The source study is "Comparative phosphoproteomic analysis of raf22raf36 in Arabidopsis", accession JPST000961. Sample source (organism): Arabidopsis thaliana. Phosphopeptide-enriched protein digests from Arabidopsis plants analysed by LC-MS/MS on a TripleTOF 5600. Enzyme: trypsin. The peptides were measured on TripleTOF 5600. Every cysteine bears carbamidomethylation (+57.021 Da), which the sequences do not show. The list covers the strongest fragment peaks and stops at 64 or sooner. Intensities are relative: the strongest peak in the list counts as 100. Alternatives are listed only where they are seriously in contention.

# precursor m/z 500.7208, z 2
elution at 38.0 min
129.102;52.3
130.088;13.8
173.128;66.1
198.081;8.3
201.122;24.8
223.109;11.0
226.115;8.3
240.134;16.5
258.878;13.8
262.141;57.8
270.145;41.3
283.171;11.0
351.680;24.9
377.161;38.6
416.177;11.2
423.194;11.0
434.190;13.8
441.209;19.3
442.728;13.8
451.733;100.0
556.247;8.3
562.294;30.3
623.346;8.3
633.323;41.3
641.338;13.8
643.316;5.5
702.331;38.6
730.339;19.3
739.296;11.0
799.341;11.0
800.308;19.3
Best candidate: SLS[+79.9663]AGKDDK
Confidence: 0.50
Alternative assignments: SIS[+79.9663]AGKDDK, 0.50
The I/L forms fit the peaks equally well.
Neutral mass: 999.427 Da
Marked peaks (first sequence):
- y1-H2O, 129.102
- y1-NH3, 130.088
- a2, 173.128
- b2, 201.122
- y2, 262.141
- b3-H3PO4, 270.145
- y7-H3PO4^2, 351.680
- y3, 377.161
- internal GKDD, 416.177
- p-H3PO4^2, 451.733
- y5, 562.294
- y6, 633.323
- b7-H3PO4, 641.338
- y7-H3PO4, 702.331
- b7, 739.296
- y7, 800.308